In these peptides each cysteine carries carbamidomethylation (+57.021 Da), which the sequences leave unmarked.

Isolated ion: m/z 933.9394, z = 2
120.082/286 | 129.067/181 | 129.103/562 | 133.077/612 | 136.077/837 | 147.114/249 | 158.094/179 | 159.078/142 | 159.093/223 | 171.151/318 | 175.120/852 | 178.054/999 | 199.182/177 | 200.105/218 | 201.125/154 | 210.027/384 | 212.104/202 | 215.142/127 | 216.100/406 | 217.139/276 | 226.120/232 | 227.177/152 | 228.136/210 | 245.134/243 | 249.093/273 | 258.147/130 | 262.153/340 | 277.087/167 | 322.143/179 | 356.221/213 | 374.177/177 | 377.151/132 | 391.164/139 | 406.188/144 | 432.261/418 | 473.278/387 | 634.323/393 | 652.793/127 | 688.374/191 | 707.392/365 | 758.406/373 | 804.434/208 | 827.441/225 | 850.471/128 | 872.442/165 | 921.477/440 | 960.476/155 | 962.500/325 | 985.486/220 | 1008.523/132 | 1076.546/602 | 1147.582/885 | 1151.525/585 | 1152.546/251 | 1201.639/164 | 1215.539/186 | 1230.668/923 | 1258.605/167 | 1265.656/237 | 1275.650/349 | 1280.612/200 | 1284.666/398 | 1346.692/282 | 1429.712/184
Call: MLEM[Oxidation]AQANSAGISDAVSR 99%
Precursor error: +1.7 ppm
Bonds covered: 12 of 17
From protein: Golgin subfamily A member 4 (GOLGA4, Q13439)
Location: 1003-1020
Neutral mass: 1865.864 Da
Fragment ions:
y1-NH3: 158.094
y1: 175.120
internal SAG: 216.100
a2: 217.139
b2: 245.134
internal GIS: 258.147
y2: 262.153
b3: 374.177
y4: 432.261
y6: 634.323
y8: 804.434
y10: 962.500
y11: 1076.546
y12: 1147.582
y13-NH3: 1258.605
y13: 1275.650
y14: 1346.692
y15-CH4SO: 1429.712

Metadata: Sampled organism(s): Homo sapiens. Proximity-labelling proteomics to find proteins interacting with the Kv1.3 potassium channel in Jurkat T cells. TurboID was fused to the N or C terminus of Kv1.3, or to a C-terminal fusion lacking the PDZ-binding motif, and stably expressed. Biotinylated proteins (streptavidin pull-down) and whole-cell proteomes were compared with untransduced control cells (n=3 per group). Sample details: strain: Jurkat clone E6-1; material: cells; medium: RPMI-1640 with 10% FBS. Proteins were subjected to digestion with trypsin. The data come from Q Exactive. Fragment m/z values are singly charged equivalents where a charge could be assigned, and as recorded otherwise.